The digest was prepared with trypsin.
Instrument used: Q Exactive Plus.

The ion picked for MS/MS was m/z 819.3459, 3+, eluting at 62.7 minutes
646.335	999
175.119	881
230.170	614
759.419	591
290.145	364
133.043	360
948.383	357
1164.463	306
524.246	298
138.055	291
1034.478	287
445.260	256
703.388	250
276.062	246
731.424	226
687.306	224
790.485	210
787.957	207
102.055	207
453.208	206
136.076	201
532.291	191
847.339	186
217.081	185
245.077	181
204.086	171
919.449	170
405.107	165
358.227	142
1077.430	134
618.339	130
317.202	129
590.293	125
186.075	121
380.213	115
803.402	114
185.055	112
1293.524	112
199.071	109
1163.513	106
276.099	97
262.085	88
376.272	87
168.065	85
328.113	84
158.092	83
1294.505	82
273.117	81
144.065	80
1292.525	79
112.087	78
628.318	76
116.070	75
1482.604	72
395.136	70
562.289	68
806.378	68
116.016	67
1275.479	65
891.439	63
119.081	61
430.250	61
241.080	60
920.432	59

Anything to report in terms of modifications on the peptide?
Yes, it is modified: a TMT 6/10/11-plex tag on the N-terminus, carbamidomethylation on C6 and carbamidomethylation on C13.

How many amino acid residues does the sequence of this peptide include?
A total of 18 residues.

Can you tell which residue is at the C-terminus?
It is arginine (R).

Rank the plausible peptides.
* (+229.16)-SQSNIC(+57.02)DEESETC(+57.02)YAYDR (0.99)

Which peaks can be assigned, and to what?
646.335 is b4, 175.119 is y1, 230.170 is intact tag, 759.419 is b5, 290.145 is y2, 133.043 is Imm-C(cam), 948.383 is y7, 1164.463 is y9, 524.246 is y4, 1034.478 is b7, 445.260 is b2, 276.062 is C(+57.02)D internal, 731.424 is a5, 687.306 is y5, 102.055 is Imm-E, 453.208 is y3, 136.076 is Imm-Y, 532.291 is b3, 847.339 is y6, 217.081 is ES internal, 245.077 is DE internal, 919.449 is b6, 405.107 is C(+57.02)DE internal, 1077.430 is y8, 618.339 is a4, 317.202 is b1, 199.071 is ES-H2O internal, 1163.513 is b8, 262.085 is TC(+57.02) internal, 158.092 is y1-NH3, 273.117 is y2-NH3, 112.087 is Imm-R-NH3, 628.318 is b4-H2O, 395.136 is C(+57.02)YA internal

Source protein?
Joining chain of multimeric IgA and IgM (A0A9L0RV55), residues 303 to 320 (shared; other genes: 8).

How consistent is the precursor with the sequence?
The mass error is +2.1 ppm, as the calculated m/z is 819.3442.

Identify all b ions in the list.
b1, b2, b3, b4, b5, b6, b7 and b8.